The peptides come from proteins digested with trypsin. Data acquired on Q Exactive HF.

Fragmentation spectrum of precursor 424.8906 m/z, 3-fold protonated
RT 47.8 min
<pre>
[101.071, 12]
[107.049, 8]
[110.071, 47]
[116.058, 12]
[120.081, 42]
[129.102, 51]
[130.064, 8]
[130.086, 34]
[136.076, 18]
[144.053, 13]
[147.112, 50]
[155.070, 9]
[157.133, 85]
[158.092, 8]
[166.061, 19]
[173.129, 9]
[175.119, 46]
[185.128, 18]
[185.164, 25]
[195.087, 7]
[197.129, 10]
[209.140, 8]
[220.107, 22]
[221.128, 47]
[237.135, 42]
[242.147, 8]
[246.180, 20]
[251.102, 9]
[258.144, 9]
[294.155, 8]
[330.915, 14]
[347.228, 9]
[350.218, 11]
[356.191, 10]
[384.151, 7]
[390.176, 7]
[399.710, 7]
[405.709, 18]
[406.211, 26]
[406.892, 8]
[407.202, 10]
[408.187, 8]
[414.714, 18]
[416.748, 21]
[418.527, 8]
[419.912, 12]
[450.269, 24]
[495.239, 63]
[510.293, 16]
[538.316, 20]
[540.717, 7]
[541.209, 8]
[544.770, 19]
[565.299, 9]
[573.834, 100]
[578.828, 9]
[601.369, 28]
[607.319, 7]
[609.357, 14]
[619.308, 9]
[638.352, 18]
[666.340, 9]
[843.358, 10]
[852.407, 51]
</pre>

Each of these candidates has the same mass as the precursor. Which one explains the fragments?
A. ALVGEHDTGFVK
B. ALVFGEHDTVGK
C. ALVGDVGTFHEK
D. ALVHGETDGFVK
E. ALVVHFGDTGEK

Answer D: ALVHGETDGFVK. Matches (b and y ions) = 9 for A, 4 for B, 4 for C, 11 for D and 4 for E.

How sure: near certain
Fragment assignments: 110.071 [immonium H], 120.081 [immonium F], 129.102 [y1-H2O], 130.086 [y1-NH3], 147.112 [y1], 157.133 [a2], 185.128 [b2], 197.129 [y3²⁺], 246.180 [y2], 294.155 [VHG internal], 350.218 [LVH internal], 450.269 [y4], 495.239 [y9²⁺], 544.770 [y10²⁺], 565.299 [y5], 607.319 [b6], 666.340 [y6], 852.407 [y8]